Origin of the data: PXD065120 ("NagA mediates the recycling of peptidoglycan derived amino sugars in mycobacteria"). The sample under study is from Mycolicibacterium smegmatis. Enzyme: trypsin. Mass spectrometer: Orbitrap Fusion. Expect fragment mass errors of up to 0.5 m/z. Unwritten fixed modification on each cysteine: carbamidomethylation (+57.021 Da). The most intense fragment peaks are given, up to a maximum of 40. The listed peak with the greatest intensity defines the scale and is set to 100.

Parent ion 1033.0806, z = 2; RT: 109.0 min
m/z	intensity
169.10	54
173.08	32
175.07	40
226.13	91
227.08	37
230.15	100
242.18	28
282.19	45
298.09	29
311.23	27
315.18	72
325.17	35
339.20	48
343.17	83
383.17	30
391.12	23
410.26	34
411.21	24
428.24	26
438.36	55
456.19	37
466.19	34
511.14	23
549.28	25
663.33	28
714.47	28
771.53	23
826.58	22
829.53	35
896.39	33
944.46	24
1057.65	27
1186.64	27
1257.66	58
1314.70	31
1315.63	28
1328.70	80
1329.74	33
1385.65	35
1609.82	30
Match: TAGLLPAIAAELDDEILLAR
Match confidence: almost certain
Chemical formula: C92H157N23O30; Calculated monoisotopic mass: 2064.1467 Da; Precursor mass error: -0.0 ppm; Explained intensity: 52%; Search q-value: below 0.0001; Protein's organism: Mycolicibacterium smegmatis; Residues whose order the peaks leave open: T1-A2, P6-I8, E15-A19
Assigned peaks:
173.08: b2
175.07: y1
230.15: b3
315.18: a4
325.17: b4-H2O
343.17: b4
428.24: a5
438.36: b5-H2O
456.19: b5
714.47: y6
829.53: y7
944.46: y8
1057.65: y9
1186.64: y10
1257.66: y11
1328.70: y12
1329.74: y12 13C
1609.82: y15